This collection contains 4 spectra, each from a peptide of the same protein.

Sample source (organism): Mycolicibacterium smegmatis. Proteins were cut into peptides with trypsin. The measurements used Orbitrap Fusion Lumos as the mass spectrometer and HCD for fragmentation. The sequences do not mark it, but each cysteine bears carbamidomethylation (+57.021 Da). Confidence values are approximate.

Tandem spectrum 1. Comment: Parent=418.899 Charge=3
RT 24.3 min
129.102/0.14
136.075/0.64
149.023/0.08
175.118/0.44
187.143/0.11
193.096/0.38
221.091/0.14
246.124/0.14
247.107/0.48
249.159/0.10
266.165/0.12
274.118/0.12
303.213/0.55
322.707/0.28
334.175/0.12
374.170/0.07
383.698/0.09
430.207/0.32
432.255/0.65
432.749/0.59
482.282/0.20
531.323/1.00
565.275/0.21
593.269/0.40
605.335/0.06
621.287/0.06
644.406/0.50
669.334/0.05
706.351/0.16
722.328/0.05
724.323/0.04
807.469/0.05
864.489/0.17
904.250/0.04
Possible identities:
#1 QYVGYLVEKR (99%)
Assigned peaks: 175.118 -> y1 +R, 303.213 -> y2 +K, 432.255 -> y3 +E, 531.323 -> y4 +V, 266.165 -> y4++, 644.406 -> y5 +L, 322.707 -> y5++, 807.469 -> y6 +Y, 864.489 -> y7 +G, 432.749 -> y7++, 482.282 -> y8++ +V, 274.118 -> b2-H2O, 374.170 -> b3-NH3, 430.207 -> b4-H2O, 593.269 -> b5-H2O, 706.351 -> b6-H2O, 193.096 -> internal GY-CO, 221.091 -> internal GY, 334.175 -> internal GYL, 136.075 -> imm(Y)

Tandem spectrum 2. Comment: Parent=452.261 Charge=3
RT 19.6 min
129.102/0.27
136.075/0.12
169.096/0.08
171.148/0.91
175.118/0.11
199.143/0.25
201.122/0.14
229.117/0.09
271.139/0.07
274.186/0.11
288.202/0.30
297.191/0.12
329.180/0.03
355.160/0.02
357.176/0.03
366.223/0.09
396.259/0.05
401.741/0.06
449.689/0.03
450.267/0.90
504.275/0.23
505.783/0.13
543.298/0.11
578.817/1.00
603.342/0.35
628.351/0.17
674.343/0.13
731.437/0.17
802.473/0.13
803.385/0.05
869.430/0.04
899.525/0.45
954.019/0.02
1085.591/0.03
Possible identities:
#1 VVAGEPAKVSELR (99%)
Assigned peaks: 175.118 -> y1 +R, 288.202 -> y2 +L, 504.275 -> y4 +SE, 603.342 -> y5 +V, 731.437 -> y6 +K, 366.223 -> y6++, 802.473 -> y7 +A, 401.741 -> y7++, 899.525 -> y8 +P, 450.267 -> y8++, 1085.591 -> y10 +GE, 543.298 -> y10++, 578.817 -> y11++ +A, 628.351 -> y12++ +V, 199.143 -> b2 +VV, 505.783 -> y9-H2O++, 171.148 -> a2, 169.096 -> internal PA, 297.191 -> internal PAK, 355.160 -> internal AGEP, 357.176 -> internal VAGE, 396.259 -> internal PAKV

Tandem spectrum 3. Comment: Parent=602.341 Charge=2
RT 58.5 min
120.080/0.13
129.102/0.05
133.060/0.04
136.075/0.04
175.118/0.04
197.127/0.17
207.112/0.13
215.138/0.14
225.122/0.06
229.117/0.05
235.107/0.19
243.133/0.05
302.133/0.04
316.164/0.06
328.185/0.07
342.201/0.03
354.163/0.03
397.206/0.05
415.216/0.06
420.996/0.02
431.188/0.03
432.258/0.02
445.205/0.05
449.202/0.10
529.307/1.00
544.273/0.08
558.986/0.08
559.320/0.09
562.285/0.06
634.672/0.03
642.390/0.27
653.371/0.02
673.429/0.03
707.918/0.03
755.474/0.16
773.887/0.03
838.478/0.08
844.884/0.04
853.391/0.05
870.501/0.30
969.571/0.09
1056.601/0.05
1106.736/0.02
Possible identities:
#1 FSVDLIPSLGR (99%)
Assigned peaks: 175.118 -> y1 +R, 432.258 -> y4 +SLG, 529.307 -> y5 +P, 642.390 -> y6 +I, 755.474 -> y7 +L, 870.501 -> y8 +D, 969.571 -> y9 +V, 1056.601 -> y10 +S, 235.107 -> b2 +FS, 449.202 -> b4 +VD, 562.285 -> b5 +L, 316.164 -> b3-H2O, 431.188 -> b4-H2O, 544.273 -> b5-H2O, 207.112 -> a2, 229.117 -> internal DL, 302.133 -> internal SVD, 328.185 -> internal VDL, 342.201 -> internal DLI, 415.216 -> internal SVDL, 120.080 -> imm(F)

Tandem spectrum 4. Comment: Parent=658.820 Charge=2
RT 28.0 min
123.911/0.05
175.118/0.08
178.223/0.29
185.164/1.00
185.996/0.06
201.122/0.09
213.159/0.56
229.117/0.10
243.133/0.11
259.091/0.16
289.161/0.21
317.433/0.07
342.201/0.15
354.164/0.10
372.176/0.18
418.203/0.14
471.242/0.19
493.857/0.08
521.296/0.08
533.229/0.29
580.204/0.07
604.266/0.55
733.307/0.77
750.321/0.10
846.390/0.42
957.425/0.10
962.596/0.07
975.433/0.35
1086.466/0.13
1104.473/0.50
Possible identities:
#1 LVEELEADENR (99%)
Assigned peaks: 175.118 -> y1 +R, 289.161 -> y2 +N, 418.203 -> y3 +E, 533.229 -> y4 +D, 604.266 -> y5 +A, 733.307 -> y6 +E, 846.390 -> y7 +L, 975.433 -> y8 +E, 1104.473 -> y9 +E, 213.159 -> b2 +LV, 342.201 -> b3 +E, 471.242 -> b4 +E, 957.425 -> y8-H2O, 1086.466 -> y9-H2O, 185.164 -> a2, 201.122 -> internal VE-CO, 229.117 -> internal VE, 243.133 -> internal EL, 259.091 -> internal EE, 354.164 -> internal EEL-H2O, 372.176 -> internal EEL

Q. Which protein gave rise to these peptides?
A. Acyltransferase plsB1 (MSMEI_4586, I7FQL6).

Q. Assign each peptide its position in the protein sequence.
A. LVEELEADENR (68-78), VVAGEPAKVSELR (128-140), FSVDLIPSLGR (224-234), QYVGYLVEKR (331-340).

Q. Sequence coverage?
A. 45 of 786 amino acid residues (6%).